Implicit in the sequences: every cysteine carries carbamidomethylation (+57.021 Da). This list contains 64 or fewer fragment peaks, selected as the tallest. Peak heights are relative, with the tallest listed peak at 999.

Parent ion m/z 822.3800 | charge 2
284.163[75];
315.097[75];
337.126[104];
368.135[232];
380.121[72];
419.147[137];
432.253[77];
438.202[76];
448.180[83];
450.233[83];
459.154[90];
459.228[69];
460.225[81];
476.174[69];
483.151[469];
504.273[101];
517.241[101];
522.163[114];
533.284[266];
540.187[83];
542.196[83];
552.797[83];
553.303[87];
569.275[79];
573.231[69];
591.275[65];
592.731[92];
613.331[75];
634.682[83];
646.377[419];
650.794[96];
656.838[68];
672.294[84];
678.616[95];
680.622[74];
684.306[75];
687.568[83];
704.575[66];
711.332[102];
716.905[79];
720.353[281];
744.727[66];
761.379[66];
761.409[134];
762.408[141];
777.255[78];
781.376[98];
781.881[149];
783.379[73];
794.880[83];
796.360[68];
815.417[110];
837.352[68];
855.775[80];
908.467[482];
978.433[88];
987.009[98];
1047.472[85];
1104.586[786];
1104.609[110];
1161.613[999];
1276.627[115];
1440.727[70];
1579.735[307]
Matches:
* GM[Oxidation]YDGPVFDLTSTPK (prob. 99%)
Calculated monoisotopic mass: 1642.7549 Da | Mass error: -5.7 ppm | Bond coverage: 9 of 14 | From protein: DPYSL3 protein (DPYSL3, A7MBI5) | Location: 611-625
Identified fragments:
m/z 533.284: y5
m/z 646.377: y6
m/z 761.409: y7
m/z 908.467: y8
m/z 504.273: y9(2+)
m/z 1104.586: y10
m/z 552.797: y10(2+)
m/z 1161.613: y11
m/z 1276.627: y12
m/z 720.353: y13(2+)
m/z 483.151: b4
m/z 476.174: b5-CH4SO
m/z 522.163: b5-H2O
m/z 573.231: b6-CH4SO
m/z 672.294: b7-CH4SO
m/z 1047.472: b10-CH4SO
m/z 553.303: y10(2+) iso1

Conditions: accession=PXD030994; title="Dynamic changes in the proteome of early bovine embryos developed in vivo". Source species: Bos taurus. The sample: strain: Holstein (donor dams); material: pooled embryos; setting: developed in vivo; time: blastocyst. Digestion protease: trypsin. Instrument used: timsTOF Pro.